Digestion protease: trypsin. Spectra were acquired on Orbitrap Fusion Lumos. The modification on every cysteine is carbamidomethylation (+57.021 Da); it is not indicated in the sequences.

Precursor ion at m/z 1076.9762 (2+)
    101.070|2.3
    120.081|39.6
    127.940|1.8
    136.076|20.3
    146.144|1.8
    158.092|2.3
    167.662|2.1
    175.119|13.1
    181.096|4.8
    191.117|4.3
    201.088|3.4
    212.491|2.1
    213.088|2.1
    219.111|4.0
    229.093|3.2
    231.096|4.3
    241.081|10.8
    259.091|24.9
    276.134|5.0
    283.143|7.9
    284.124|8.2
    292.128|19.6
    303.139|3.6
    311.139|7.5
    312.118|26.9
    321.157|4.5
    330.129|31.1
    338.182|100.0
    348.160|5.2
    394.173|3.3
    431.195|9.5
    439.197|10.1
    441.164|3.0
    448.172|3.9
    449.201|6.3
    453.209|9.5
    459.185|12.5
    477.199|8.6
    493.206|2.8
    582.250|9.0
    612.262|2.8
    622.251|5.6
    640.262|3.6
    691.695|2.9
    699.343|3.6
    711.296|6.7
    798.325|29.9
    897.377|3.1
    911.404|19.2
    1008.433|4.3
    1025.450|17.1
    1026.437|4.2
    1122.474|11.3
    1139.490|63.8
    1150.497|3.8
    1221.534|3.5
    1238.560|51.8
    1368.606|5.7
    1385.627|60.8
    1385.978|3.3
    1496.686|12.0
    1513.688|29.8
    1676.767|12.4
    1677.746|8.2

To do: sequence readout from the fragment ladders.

Taking the precursor at m/z 1076.9762 with its charge of 2+, we get a neutral mass of 2151.938 Da.

Start at 19.018 (water plus a proton) and follow the y series from the C-terminus:
y1 175.119: +156.101 = R
y2 338.182: +163.063 = Y
y3 453.209: +115.027 = D
y4 582.250: +129.041 = E
y5 711.296: +129.046 = E
y6 798.325: +87.029 = S
y7 911.404: +113.079 = L/I
y8 1025.450: +114.046 = N
y9 1139.490: +114.040 = N
y10 1238.560: +99.070 = V
y11 1385.627: +147.067 = F
y12 1513.688: +128.061 = Q
y13 1676.767: +163.079 = Y
Interval from the last y ion to the full peptide (MH+): 476.18 = a stretch of undetermined residues

We read the b series from the N-terminus, starting from a proton (1.007):
b2 259.091: +258.084 = perhaps E + E
b3 330.129: +71.038 = A
b4 477.199: +147.070 = F
b5 640.262: +163.063 = Y

Result: <258.084>AFYQFVNNLSEEDYR, incomplete where a mass is shown. Any L could be I.

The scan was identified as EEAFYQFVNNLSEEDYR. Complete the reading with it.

EE weighs 258.085, for the gap of 258.084.
The whole peptide comes to 2151.939 Da, against 2151.938 measured.

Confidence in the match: very strong, 99%
Peak assignments: 101.070 Q immonium, 120.081 F immonium, 136.076 Y immonium, 158.092 y1-NH3, 175.119 y1, 191.117 internal AF-CO, 201.088 internal EA, 219.111 internal AF, 229.093 internal NN, 231.096 a2, 241.081 b2-H2O, 259.091 b2, 276.134 internal QF, 283.143 internal FY-CO, 292.128 internal YQ, 311.139 internal FY, 312.118 b3-H2O, 321.157 y2-NH3, 330.129 b3, 338.182 y2, 439.197 internal FYQ, 449.201 a4, 453.209 y3, 459.185 b4-H2O, 477.199 b4, 582.250 y4, 612.262 a5, 622.251 b5-H2O, 640.262 b5, 711.296 y5, 798.325 y6, 897.377 b7-H2O, 911.404 y7, 1008.433 y8-NH3, 1025.450 y8, 1122.474 y9-NH3, 1139.490 y9, 1221.534 y10-NH3, 1238.560 y10, 1368.606 y11-NH3, 1385.627 y11, 1513.688 y12, 1676.767 y13